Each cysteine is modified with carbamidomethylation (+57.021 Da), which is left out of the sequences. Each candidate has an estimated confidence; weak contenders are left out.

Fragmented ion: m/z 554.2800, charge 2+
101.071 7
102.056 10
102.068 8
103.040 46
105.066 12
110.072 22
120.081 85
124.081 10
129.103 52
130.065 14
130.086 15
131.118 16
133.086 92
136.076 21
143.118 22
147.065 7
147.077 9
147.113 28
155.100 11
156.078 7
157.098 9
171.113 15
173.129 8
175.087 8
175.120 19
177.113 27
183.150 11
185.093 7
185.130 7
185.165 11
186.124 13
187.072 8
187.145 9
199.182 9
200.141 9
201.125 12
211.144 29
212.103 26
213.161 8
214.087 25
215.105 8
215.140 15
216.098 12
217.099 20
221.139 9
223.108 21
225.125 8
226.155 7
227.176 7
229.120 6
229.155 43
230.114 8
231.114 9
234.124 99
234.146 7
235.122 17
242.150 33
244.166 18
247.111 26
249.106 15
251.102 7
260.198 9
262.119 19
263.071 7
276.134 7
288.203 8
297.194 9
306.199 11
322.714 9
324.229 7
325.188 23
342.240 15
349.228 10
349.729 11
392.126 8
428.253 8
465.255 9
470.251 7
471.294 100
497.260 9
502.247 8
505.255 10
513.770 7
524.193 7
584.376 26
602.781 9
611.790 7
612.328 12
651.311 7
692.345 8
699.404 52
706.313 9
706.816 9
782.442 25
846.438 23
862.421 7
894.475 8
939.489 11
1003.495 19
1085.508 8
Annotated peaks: 147.113 is y1 +K, 260.198 is y2 +I, 471.294 is y4 +PN, 584.376 is y5 +L, 699.404 is y6 +D, 846.438 is y7 +M[Oxidation], 497.260 is y8^2 +F, 262.119 is b2 +NF, 129.103 is y1-18, 130.086 is y1-17, 782.442 is y7-64, 392.126 is b3-17, 234.124 is a2, 325.188 is int. LPN, 120.081 is imm F
Ranked matches:
1) NFM[Oxidation]DLPNIK: secure, 99%
PTMs: oxidation on M3
Formula: C49H78N12O15S
Error: +2.2 ppm
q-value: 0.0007

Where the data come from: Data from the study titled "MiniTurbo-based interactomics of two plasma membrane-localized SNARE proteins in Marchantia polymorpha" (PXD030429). The sample under study is from Marchantia polymorpha. Protein digestion was performed with trypsin. Spectra were acquired by HCD fragmentation; the instrument was Q Exactive.